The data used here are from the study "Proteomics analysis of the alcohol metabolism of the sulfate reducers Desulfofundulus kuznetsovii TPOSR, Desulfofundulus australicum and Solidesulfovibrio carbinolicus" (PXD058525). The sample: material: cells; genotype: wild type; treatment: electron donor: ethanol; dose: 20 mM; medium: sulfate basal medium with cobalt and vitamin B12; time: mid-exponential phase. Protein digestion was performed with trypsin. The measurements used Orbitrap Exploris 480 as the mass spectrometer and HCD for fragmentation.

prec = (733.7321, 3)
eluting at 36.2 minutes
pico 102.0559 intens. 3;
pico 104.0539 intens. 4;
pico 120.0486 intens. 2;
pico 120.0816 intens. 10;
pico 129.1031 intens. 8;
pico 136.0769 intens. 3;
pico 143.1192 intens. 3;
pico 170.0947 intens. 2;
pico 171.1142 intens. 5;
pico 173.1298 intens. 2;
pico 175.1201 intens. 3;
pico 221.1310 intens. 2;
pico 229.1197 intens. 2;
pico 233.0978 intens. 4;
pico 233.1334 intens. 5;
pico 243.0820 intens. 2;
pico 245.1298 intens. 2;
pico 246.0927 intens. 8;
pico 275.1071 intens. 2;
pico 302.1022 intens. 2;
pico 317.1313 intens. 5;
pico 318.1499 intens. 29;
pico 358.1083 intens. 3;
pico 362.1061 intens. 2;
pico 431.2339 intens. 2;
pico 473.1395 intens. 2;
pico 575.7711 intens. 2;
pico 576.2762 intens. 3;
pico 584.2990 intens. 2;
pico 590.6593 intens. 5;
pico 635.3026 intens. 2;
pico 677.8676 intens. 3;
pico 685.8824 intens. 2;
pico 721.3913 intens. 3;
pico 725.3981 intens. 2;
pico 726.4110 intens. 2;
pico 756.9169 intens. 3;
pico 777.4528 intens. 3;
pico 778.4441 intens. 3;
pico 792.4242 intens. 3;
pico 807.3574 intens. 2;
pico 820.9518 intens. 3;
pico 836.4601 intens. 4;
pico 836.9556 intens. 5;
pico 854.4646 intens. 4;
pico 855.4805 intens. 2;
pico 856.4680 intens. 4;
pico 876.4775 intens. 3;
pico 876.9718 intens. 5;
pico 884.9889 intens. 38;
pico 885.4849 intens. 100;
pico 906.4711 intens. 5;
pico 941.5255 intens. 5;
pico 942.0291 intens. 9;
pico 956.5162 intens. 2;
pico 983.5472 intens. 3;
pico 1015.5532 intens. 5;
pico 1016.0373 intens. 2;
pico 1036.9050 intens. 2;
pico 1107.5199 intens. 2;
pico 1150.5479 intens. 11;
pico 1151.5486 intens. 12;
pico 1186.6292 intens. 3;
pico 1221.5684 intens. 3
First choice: AVM[+15.9949]IPGFLGSNIEGALNPARR, fairly confident
PTMs: oxidation on M3
Formula: C96H159N29O28S
Theoretical neutral mass: 2198.1630 Da
Share of listed intensity explained: 35%
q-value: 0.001
Protein: FMN-binding glutamate synthase family protein (C3Y92_08075, A0A4P6HPT4)
Position in protein: 413-433
Precursor neutral mass: 2198.174 Da
Labelled peaks: imm. E 102.0559, imm. M 104.0539, imm. F 120.0816, a2 143.1192, b2 171.1142, y1 175.1201, b3 318.1499, b4 431.2339, y13(2+) 677.8676, y14-18(2+) 725.3981, y16(2+) 836.4601, y16(2+) iso1 836.9556, y17-17(2+) 876.4775, y17-17(2+) iso1 876.9718, y17(2+) 884.9889, y18(2+) 941.5255, y18(2+) iso1 942.0291, y9 983.5472